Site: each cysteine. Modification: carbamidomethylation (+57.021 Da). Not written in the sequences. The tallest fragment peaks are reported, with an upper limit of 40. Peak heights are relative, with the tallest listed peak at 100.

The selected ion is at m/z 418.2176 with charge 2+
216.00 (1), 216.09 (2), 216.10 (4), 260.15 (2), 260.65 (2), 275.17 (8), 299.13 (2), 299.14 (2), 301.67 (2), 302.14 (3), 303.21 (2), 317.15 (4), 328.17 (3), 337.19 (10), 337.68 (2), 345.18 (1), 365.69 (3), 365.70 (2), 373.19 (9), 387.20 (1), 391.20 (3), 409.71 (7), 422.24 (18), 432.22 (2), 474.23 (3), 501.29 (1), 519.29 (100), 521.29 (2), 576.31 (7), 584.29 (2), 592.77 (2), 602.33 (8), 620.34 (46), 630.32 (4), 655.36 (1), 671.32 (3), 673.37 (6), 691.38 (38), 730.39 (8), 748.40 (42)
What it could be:
  SGATPFGAK - 0.99
Formula: C37H58N10O12
Explained intensity: 85%
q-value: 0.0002
Residues whose order the peaks leave open: G7-K9
What each peak is: 216.10 [b(3)+]; 260.15 [y(5)++]; 275.17 [y(3)+]; 299.14 [b(4)-H2O+]; 301.67 [y(6)-H2O++]; 317.15 [b(4)+]; 337.19 [y(7)-H2O++]; 337.68 [y(7)-NH3++]; 365.70 [y(8)-H2O++]; 373.19 [internal PFGA]; 422.24 [y(4)+]; 519.29 [y(5)+]; 602.33 [y(6)-H2O+]; 620.34 [y(6)+]; 671.32 [b(8)-H2O+]; 673.37 [y(7)-H2O+]; 691.38 [y(7)+]; 730.39 [y(8)-H2O+]; 748.40 [y(8)+]

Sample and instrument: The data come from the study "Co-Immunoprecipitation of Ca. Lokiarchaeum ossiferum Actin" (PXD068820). Organism(s): Candidatus Lokiarchaeum ossiferum. Conditions of this sample: material: formaldehyde-crosslinked cell lysate; treatment: IgG beads (control); extract: immunoprecipitation, on-bead digest. Digestion: trypsin. These spectra were measured on timsTOF HT.